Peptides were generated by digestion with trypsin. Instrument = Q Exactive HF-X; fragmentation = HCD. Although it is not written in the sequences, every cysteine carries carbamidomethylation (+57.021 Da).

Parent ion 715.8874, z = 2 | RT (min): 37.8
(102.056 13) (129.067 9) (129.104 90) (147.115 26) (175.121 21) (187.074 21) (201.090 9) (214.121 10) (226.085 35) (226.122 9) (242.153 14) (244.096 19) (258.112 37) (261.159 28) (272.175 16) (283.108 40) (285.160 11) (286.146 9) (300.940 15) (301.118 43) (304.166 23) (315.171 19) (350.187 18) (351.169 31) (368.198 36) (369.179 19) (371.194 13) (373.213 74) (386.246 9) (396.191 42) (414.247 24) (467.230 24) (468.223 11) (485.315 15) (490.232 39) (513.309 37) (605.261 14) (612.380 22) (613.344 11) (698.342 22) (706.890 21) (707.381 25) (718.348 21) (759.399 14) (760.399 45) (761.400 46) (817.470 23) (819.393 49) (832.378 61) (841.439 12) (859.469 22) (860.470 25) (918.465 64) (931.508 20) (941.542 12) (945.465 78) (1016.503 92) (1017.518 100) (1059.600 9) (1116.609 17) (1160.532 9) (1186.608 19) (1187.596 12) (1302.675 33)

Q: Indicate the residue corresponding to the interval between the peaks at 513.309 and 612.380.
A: The gap amounts to 99.071; the matching residue is valine (V) at residue mass 99.068.

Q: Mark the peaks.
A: 102.06 (E immonium), 175.12 (y1), 286.15 (internal-GEV), 304.17 (y2), 315.17 (b3), 485.32 (a5), 490.23 (y4), 513.31 (b5), 605.26 (y5), 612.38 (b6), 707.38 (p-NH3²⁺), 718.35 (y6), 819.39 (y7), 918.47 (y8), 941.54 (b9), 1116.61 (y10), 1302.68 (y12)

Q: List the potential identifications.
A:
1) KGEVVVTLDGEER 99%

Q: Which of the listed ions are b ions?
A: b3, b5, b6 and b9.